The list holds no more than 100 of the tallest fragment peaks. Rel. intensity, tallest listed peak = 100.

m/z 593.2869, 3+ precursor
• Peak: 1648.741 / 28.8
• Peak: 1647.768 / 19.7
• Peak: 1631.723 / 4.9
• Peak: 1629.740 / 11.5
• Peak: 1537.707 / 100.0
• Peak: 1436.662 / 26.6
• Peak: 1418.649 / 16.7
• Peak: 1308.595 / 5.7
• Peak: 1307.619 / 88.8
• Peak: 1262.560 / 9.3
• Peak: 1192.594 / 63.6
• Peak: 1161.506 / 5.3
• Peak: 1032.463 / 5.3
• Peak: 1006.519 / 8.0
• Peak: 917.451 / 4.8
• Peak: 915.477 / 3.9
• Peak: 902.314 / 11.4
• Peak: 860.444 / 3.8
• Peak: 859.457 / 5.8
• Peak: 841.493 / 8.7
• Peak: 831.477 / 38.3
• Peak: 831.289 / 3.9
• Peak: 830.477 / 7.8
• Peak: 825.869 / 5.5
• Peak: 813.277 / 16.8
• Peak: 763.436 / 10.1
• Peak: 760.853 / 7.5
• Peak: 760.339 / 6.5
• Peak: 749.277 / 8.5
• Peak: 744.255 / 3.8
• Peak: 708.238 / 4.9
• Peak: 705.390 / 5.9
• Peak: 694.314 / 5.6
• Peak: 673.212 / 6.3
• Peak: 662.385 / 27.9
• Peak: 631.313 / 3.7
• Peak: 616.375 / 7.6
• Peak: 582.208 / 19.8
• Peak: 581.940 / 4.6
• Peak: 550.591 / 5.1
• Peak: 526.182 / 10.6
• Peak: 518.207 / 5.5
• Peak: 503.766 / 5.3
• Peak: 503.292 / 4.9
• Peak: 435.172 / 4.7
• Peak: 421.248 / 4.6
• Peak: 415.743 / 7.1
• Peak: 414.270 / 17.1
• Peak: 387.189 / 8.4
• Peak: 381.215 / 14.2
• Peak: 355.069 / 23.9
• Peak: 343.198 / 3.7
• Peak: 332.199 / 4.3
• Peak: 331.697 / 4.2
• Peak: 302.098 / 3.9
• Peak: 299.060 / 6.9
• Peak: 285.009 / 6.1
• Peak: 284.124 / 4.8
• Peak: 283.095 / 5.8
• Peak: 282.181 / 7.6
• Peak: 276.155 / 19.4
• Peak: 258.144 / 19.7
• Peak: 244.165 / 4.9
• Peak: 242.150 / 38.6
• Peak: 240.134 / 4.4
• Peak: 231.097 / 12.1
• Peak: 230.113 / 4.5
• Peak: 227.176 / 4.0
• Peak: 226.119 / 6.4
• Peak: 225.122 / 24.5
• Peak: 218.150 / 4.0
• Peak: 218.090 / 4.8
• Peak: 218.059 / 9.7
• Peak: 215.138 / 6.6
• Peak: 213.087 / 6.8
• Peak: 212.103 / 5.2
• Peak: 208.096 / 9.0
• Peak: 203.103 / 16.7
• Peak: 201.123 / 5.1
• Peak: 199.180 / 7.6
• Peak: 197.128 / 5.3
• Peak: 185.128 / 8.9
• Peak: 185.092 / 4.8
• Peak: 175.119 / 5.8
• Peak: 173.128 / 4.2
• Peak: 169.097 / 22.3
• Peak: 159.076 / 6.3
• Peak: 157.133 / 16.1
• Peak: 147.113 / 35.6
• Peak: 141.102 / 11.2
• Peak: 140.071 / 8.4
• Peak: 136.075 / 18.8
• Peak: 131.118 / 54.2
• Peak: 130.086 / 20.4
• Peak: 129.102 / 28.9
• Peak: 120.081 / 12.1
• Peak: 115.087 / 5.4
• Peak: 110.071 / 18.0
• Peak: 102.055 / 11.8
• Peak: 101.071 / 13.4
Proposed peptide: HNNC(+57.02)M(+15.99)ASALTPAIYAK
Match confidence: probable
Other candidates: -
Elemental formula: C75H120N22O24S2 | Matched intensity: 19% | Backbone bonds with an ion: 10 of 15 | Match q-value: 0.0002 | Organism: Danio rerio
Annotated peaks: y1 (147.113), y1-H2O (129.102), y6 (662.385), y1-NH3 (130.086), Y immonium (136.075), H immonium (110.071), b7-H2O (813.277), y3 (381.215), b8 (902.314), b4 (526.182), y7 (763.436), b5 (673.212), y2-NH3 (201.123), b15 (1631.723), y6 2+ (331.697), y2 (218.150), b7 (831.289), b6 (744.255)

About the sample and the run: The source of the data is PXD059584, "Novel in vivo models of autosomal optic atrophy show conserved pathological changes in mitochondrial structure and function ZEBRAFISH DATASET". The sample analysed here came from Danio rerio. Conditions of this sample: material: larval heads. Digestion: trypsin. Instrument = Q Exactive. The peak lists were processed by MaxQuant, which moves fragments of known charge to their 1+ m/z.